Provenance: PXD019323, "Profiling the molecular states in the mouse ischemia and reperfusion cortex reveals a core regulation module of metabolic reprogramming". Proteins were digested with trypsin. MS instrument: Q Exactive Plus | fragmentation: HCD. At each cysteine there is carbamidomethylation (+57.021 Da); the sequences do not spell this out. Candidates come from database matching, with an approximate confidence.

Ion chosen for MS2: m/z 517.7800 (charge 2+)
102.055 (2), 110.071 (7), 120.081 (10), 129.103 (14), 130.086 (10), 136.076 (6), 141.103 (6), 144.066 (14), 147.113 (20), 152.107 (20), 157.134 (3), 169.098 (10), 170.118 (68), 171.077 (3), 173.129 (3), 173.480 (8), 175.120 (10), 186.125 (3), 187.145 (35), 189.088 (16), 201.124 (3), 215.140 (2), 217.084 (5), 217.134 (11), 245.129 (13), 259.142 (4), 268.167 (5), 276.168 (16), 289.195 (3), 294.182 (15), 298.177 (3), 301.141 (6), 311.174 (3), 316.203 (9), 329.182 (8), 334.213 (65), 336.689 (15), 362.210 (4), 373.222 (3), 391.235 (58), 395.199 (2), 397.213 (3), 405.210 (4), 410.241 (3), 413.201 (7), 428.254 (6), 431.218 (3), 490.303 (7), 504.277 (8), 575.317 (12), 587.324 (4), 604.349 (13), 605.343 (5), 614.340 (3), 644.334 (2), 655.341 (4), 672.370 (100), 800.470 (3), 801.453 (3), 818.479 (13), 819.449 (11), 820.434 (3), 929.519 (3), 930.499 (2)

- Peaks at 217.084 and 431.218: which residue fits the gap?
  Gap 214.134: lysine (K) with hydroxyisobutyrylation, residue mass 214.132.

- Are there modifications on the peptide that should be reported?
  Yes, the following: hydroxyisobutyrylation on K3.

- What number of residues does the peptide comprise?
  Number of residues: 8.

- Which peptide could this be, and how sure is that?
  DTK[hydroxyisobutyryl]NVPFK
Chance of being right: 90%

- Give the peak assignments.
  391.235 → y3
147.113 → y1
189.088 → a2
294.182 → y2
129.103 → y1-H2O
604.349 → y5
818.479 → y6
130.086 → y1-NH3
120.081 → immonium F
413.201 → b3-H2O
490.303 → y4
428.254 → int(K[hydroxyisobutyryl]NV)
217.084 → b2
587.324 → y5-NH3
311.174 → int(NVP)
431.218 → b3
801.453 → y6-NH3
373.222 → y3-H2O
644.334 → b5

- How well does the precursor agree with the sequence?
  Expected m/z 517.7795; deviation +1.0 ppm.

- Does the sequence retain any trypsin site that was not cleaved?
  Missed cleavages: none.

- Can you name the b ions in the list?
  b2, b3 and b5.